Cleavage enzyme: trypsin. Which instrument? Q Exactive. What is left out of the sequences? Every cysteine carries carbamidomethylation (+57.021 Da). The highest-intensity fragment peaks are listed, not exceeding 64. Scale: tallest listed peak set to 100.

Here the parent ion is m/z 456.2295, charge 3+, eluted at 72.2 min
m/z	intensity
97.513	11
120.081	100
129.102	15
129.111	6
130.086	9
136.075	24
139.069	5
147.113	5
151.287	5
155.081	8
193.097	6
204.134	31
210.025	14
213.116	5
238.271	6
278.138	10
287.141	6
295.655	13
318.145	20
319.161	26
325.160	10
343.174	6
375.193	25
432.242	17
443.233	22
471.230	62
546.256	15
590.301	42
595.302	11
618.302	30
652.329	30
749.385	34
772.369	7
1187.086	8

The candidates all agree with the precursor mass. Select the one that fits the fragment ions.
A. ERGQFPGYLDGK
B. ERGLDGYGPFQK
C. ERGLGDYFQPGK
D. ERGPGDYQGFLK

ERGQFPGYLDGK, choice A. Matching the b and y ions to the spectrum gives 12 for A, 2 for B, 3 for C and 3 for D.

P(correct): 0.99
Marked peaks: 147.113 = y1 +K | 204.134 = y2 +G | 319.161 = y3 +D | 432.242 = y4 +L | 595.302 = y5 +Y | 652.329 = y6 +G | 749.385 = y7 +P | 375.193 = y7 2+ | 343.174 = b3 +ERG | 471.230 = b4 +Q | 618.302 = b5 +F | 772.369 = b7 +PG | 129.102 = y1-H2O | 130.086 = y1-NH3 | 325.160 = b3-H2O | 443.233 = a4 | 590.301 = a5 | 155.081 = internal PG | 318.145 = internal PGY | 546.256 = internal PGYLD | 120.081 = imm(F) | 136.075 = imm(Y)